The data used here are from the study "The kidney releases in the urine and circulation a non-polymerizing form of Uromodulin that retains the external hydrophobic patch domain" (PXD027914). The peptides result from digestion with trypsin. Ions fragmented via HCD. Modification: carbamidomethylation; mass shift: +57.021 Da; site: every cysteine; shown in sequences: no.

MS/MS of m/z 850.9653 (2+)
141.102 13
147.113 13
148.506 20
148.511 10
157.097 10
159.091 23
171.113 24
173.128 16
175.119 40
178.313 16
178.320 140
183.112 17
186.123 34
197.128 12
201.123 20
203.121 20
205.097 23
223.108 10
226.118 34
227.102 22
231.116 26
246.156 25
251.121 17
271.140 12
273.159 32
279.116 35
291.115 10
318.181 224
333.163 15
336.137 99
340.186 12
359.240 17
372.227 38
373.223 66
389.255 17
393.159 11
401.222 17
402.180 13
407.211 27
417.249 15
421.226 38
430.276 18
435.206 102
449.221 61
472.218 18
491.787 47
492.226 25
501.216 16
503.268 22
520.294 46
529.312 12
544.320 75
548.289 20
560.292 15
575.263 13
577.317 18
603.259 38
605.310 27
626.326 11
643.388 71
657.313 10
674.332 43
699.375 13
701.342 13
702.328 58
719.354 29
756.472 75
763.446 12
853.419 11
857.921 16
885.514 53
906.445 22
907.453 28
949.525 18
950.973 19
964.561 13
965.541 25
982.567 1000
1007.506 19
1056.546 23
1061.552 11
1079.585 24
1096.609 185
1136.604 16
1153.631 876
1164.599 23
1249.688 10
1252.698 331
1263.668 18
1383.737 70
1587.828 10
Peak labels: {"y1": 175.12, "y2": 246.16, "y3": 359.24, "y4": 430.28, "y5": 544.32, "y6": 643.39, "y7": 756.47, "y8": 885.51, "y9": 982.57, "y9++": 491.79, "y10": 1096.61, "y11": 1153.63, "y11++": 577.32, "y12": 1252.70, "y13": 1383.74, "y15": 1587.83, "b2": 171.11, "b3": 318.18, "b4": 449.22, "b5": 548.29, "b6": 605.31, "b7": 719.35, "y9-H2O": 964.56, "y9-NH3": 965.54, "y10-NH3": 1079.59, "y11-NH3": 1136.60, "b7-H2O": 701.34, "b7-NH3": 702.33, "a4": 421.23, "a5": 520.29, "VG internal": 157.10, "MV-CO internal": 203.12, "GF internal": 205.10, "PE internal": 227.10, "MV internal": 231.12, "FM-CO internal": 251.12, "VGN internal": 271.14, "FM internal": 279.12, "GFM internal": 336.14, "PEL internal": 340.19, "MVGN internal": 402.18, "GFMV internal": 435.21}
Best match: IGFMVGNPELVNALAR (confidence 0.99)
Modified residues: none
Molecular formula: C76H125N21O21S
Calculated mass: 1699.9080 Da
Precursor mass error: +4.8 ppm
Cleavages seen: 15 of 15
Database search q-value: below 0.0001
Precursor neutral mass: 1699.916 Da